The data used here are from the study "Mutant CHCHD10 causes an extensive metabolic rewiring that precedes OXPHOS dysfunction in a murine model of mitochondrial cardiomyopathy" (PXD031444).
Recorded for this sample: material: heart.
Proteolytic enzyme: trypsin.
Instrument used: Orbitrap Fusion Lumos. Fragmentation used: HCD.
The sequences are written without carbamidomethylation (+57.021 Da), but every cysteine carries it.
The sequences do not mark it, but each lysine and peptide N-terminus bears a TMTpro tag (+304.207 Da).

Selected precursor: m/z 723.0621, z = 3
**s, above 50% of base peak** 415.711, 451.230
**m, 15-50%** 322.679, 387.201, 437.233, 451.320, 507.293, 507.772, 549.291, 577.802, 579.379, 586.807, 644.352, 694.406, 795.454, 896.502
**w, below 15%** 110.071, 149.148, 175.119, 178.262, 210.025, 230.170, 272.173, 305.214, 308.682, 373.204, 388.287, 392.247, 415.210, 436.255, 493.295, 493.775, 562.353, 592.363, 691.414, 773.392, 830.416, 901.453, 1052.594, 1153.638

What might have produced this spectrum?
MAHEGALTGVTTDQK
Reliability: confident

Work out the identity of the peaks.
451.32 → y1
579.38 → y2
694.41 → y3
795.45 → y4
896.50 → y5
1052.59 → y7
1153.64 → y8
436.26 → b1
507.29 → b2
644.35 → b3
322.68 → b3^2+
773.39 → b4
387.20 → b4^2+
830.42 → b5
415.71 → b5^2+
901.45 → b6
451.23 → b6^2+
507.77 → b7^2+
586.81 → b9^2+
562.35 → y2-17
549.29 → b8-18^2+
577.80 → b9-18^2+
110.07 → Imm-H
305.21 → tag ion

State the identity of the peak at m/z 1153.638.
m/z 1153.638 represents y8, namely the last 8 residues (TGVTTDQK), charge 1+.

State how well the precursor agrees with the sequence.
+2.1 ppm, based on a calculated m/z of 723.0606.

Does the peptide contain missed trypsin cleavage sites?
Missed cleavages: none.